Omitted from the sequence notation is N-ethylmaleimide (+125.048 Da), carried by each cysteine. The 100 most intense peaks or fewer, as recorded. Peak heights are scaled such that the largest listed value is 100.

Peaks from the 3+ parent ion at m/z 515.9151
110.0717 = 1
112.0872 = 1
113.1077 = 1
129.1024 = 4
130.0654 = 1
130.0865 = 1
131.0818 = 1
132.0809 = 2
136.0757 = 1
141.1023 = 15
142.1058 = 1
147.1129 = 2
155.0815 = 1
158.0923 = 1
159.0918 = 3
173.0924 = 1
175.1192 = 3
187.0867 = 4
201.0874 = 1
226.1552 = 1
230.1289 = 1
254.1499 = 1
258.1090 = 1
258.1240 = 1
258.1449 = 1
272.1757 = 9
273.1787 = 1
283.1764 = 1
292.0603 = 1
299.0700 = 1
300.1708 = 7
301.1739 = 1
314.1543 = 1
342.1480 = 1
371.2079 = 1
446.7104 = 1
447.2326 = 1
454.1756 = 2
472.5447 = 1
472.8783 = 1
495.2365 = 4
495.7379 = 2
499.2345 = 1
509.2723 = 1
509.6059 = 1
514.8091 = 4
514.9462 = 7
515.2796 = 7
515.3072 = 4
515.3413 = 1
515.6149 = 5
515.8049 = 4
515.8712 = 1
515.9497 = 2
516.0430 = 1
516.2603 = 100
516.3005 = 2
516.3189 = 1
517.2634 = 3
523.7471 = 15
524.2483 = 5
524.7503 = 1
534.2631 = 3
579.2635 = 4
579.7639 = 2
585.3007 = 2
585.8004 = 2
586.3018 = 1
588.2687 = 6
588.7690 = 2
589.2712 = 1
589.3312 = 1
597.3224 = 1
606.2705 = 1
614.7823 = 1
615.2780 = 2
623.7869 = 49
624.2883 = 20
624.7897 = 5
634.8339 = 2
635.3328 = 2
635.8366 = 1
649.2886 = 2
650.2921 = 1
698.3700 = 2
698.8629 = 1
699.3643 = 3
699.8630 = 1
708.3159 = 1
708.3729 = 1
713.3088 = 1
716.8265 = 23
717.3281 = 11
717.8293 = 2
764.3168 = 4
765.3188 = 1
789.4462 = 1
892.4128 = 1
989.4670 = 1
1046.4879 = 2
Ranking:
- LWAEGPKDDSNSAR	high, 99%
Cleavages seen: 11 of 13
Neutral mass: 1544.723 Da
Fragment matches:
112.0872 R-NH3 immonium
155.0815 int. GP
158.0923 y(1)-NH3
159.0918 W immonium
173.0924 int. AE-CO
175.1192 y(1)
201.0874 int. AE
226.1552 int. PK
230.1289 int. WA-CO
258.1090 int. AEG
258.1240 int. WA
272.1757 a(2)
273.1787 a(2) 13C
283.1764 int. GPK
300.1708 b(2)
301.1739 b(2) 13C
371.2079 b(3)
446.7104 y(8)²⁺
447.2326 y(4)
495.2365 y(9)²⁺
495.7379 y(9)²⁺ 13C
523.7471 y(10)²⁺
524.2483 y(10)²⁺ 13C
524.7503 y(10)²⁺ 13C2
534.2631 y(5)
579.2635 y(11)-H2O²⁺
579.7639 y(11)-H2O²⁺ 13C
588.2687 y(11)²⁺
588.7690 y(11)²⁺ 13C
589.2712 y(11)²⁺ 13C2
614.7823 y(12)-H2O²⁺
615.2780 y(12)-NH3²⁺
623.7869 y(12)²⁺
624.2883 y(12)²⁺ 13C
624.7897 y(12)²⁺ 13C2
649.2886 y(6)
650.2921 y(6) 13C
708.3159 y(13)-NH3²⁺
716.8265 y(13)²⁺
717.3281 y(13)²⁺ 13C
717.8293 y(13)²⁺ 13C2
764.3168 y(7)
765.3188 y(7) 13C
892.4128 y(8)
989.4670 y(9)
1046.4879 y(10)

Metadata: Species: Drosophila melanogaster. Experimental condition: strain: S2R+; material: cells; genotype: control knockdown (lacZ dsRNA). Proteolysis was carried out with trypsin. Spectra were recorded on Q Exactive Plus using HCD fragmentation.